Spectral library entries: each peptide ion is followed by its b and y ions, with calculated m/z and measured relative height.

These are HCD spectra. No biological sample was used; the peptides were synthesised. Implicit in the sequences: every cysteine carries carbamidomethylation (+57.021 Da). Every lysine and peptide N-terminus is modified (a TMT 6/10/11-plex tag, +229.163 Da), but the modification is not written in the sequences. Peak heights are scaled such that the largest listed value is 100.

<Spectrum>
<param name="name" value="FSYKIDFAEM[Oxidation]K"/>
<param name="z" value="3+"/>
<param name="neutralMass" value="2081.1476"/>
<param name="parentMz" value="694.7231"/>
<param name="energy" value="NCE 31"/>
<MZ>376.276 377.239 492.800 549.342 606.855 680.389 715.908 780.429 853.465 870.459</MZ>
<rel_int>5 5 10 10 100 10 10 15 5 20</rel_int>
<assignment>"y1" "b1" "b4++" "b5++" "b6++" "b7++" "b8++" "b9++" "y10++" "y5"</assignment>
</Spectrum>

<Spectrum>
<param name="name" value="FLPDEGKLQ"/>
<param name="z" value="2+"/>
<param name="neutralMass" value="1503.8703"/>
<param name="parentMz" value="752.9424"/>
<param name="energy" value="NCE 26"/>
<MZ>377.239 490.323 508.285 623.366 674.440 679.908 702.402 803.482 831.445 1015.562 1128.646</MZ>
<rel_int>44 73 3 21 15 41 32 32 16 100 22</rel_int>
<assignment>"b1" "b2" "y7++" "b7++" "y4" "b8++" "b4" "y5" "b5" "y7" "y8"</assignment>
</Spectrum>

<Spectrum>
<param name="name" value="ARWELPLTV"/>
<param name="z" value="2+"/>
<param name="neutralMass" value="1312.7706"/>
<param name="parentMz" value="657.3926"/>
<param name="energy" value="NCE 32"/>
<MZ>118.086 219.134 332.218 386.719 429.271 443.261 457.308 491.787 542.355 548.329 598.853 643.388 772.430 885.514 1013.578 1095.651 1196.699</MZ>
<rel_int>3 49 2 28 34 30 3 73 11 100 99 2 20 35 2 27 3</rel_int>
<assignment>"y1" "y2" "y3" "b4++" "y4" "b5++" "b2" "b6++" "y5" "b7++" "b8++" "b3" "b4" "b5" "y8" "b7" "b8"</assignment>
</Spectrum>

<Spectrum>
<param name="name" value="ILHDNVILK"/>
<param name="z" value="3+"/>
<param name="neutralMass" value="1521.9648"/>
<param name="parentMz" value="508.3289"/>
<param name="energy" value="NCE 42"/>
<MZ>297.202 343.254 354.716 376.276 411.737 456.338 461.271 489.360 593.397 602.444 701.512 708.424 815.555 822.467</MZ>
<rel_int>46 38 100 56 82 98 7 81 10 38 4 11 2 6</rel_int>
<assignment>"b3++" "b1" "b4++" "y1" "b5++" "b2" "b6++" "y2" "b3" "y3" "y4" "b4" "y5" "b5"</assignment>
</Spectrum>

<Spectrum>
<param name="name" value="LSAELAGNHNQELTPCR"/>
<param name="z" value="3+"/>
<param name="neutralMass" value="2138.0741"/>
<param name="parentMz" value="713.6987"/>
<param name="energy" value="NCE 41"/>
<MZ>175.119 335.150 343.254 430.286 432.202 501.323 533.250 561.809 577.772 618.830 630.366 646.334 682.860 743.450 747.381 775.377 814.487 871.509 903.435 985.552 1017.478 1154.537 1325.602 1396.639</MZ>
<rel_int>42 10 33 27 58 30 23 9 3 11 100 24 3 42 3 16 20 20 14 22 19 3 2 1</rel_int>
<assignment>"y1" "y2" "b1" "b2" "y3" "b3" "y4" "b9++" "y9++" "b10++" "b4" "y5" "b11++" "b5" "b12++" "y6" "b6" "b7" "y7" "b8" "y8" "y9" "y11" "y12"</assignment>
</Spectrum>

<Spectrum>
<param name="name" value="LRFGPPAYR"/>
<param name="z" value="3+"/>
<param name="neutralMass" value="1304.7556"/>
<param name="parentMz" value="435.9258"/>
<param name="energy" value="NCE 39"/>
<MZ>175.119 250.181 253.640 302.166 323.716 338.182 343.254 352.226 400.753 409.219 449.279 482.262 484.798 499.355 506.272 566.329 603.325 660.346 703.445 807.415 968.588</MZ>
<rel_int>57 33 7 15 2 6 15 38 28 13 35 3 30 2 100 9 25 18 2 12 2</rel_int>
<assignment>"y1" "b2++" "y4++" "y5++" "b3++" "y2" "b1" "b4++" "b5++" "y3" "b6++" "y8++" "b7++" "b2" "y4" "b8++" "y5" "y6" "b4" "y7" "b7"</assignment>
</Spectrum>

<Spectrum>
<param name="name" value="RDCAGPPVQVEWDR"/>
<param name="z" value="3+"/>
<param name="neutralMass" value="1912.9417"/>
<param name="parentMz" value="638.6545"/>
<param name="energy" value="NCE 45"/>
<MZ>175.119 193.639 251.153 290.146 331.168 366.687 386.271 395.197 443.724 476.225 492.250 501.298 541.784 605.268 605.814 655.348 661.329 732.366 789.388 832.395 870.422 886.440 931.463 1028.516 1082.561 1125.569 1182.590 1210.620 1253.627</MZ>
<rel_int>100 8 44 9 19 10 8 72 99 30 35 21 15 15 14 1 7 11 49 18 2 2 15 36 5 5 6 3 2</rel_int>
<assignment>"y1" "b1++" "b2++" "y2" "b3++" "b4++" "b1" "b5++" "b6++" "y3" "b7++" "b2" "b8++" "y4" "b9++" "b10++" "b3" "b4" "b5" "y6" "b13++" "b6" "y7" "y8" "b8" "y9" "y10" "b9" "y11"</assignment>
</Spectrum>

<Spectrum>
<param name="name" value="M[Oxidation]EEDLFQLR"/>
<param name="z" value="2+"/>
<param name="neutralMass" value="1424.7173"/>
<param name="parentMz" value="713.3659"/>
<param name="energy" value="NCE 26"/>
<MZ>175.119 288.203 377.206 416.262 506.248 563.330 635.291 676.414 750.318 791.441 863.402 920.484 1010.470 1049.526 1138.529 1251.613</MZ>
<rel_int>32 4 8 4 10 4 5 100 52 10 18 12 11 13 11 8</rel_int>
<assignment>"y1" "y2" "b1" "y3" "b2" "y4" "b3" "y5" "b4" "y6" "b5" "y7" "b6" "y8" "b7" "b8"</assignment>
</Spectrum>

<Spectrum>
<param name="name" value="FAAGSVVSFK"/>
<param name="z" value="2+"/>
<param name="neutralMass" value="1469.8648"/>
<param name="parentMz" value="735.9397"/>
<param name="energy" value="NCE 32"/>
<MZ>376.276 377.239 448.276 519.313 523.344 576.334 610.376 663.366 709.445 762.435 808.513 861.503 895.545 948.535 952.567 1023.604 1094.641</MZ>
<rel_int>58 83 78 64 45 30 100 59 64 63 26 68 24 36 70 63 81</rel_int>
<assignment>"y1" "b1" "b2" "b3" "y2" "b4" "y3" "b5" "y4" "b6" "y5" "b7" "y6" "b8" "y7" "y8" "y9"</assignment>
</Spectrum>

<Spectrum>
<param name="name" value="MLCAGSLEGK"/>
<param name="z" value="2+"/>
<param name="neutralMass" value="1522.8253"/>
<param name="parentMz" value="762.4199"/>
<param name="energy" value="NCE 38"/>
<MZ>361.211 376.276 433.297 474.295 562.340 634.325 675.424 705.363 819.477 849.416 890.514 962.500 1050.545 1091.543 1148.564 1163.629</MZ>
<rel_int>100 26 71 44 31 41 20 19 33 26 22 13 26 18 4 20</rel_int>
<assignment>"b1" "y1" "y2" "b2" "y3" "b3" "y4" "b4" "y6" "b6" "y7" "b7" "y8" "b8" "b9" "y9"</assignment>
</Spectrum>

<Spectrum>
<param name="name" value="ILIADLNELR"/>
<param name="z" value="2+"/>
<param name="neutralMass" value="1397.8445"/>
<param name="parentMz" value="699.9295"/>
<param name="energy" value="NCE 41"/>
<MZ>175.119 288.203 343.254 417.246 456.338 531.289 569.422 640.460 644.373 755.486 759.400 830.437 868.570 943.521 982.613 1056.605 1111.656</MZ>
<rel_int>71 75 81 6 72 6 41 19 100 87 8 18 16 17 11 31 6</rel_int>
<assignment>"y1" "y2" "b1" "y3" "b2" "y4" "b3" "b4" "y5" "b5" "y6" "y7" "b6" "y8" "b7" "y9" "b8"</assignment>
</Spectrum>

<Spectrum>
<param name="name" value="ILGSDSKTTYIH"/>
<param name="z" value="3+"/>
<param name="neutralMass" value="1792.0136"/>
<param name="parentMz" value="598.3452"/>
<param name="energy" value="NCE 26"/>
<MZ>156.077 269.161 343.254 432.224 456.338 533.272 539.808 580.358 630.882 634.320 669.349 681.406 715.419 725.891 762.937 819.479</MZ>
<rel_int>100 17 5 3 2 2 13 9 7 1 1 21 11 3 59 98</rel_int>
<assignment>"y1" "y2" "b1" "y3" "b2" "y4" "y7++" "b7++" "b8++" "y5" "y10++" "b9++" "b5" "y11++" "b10++" "b11++"</assignment>
</Spectrum>

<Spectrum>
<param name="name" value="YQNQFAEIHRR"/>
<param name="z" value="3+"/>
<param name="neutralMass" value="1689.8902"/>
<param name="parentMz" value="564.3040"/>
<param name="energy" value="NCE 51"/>
<MZ>175.119 234.643 291.185 331.220 391.225 393.234 468.279 521.292 581.363 635.335 763.394 781.443 910.462 981.499 1110.542</MZ>
<rel_int>86 4 4 3 10 100 3 76 2 39 18 2 4 2 1</rel_int>
<assignment>"y1" "y3++" "y4++" "y2" "y6++" "b1" "y3" "b2" "y4" "b3" "b4" "y6" "b5" "b6" "b7"</assignment>
</Spectrum>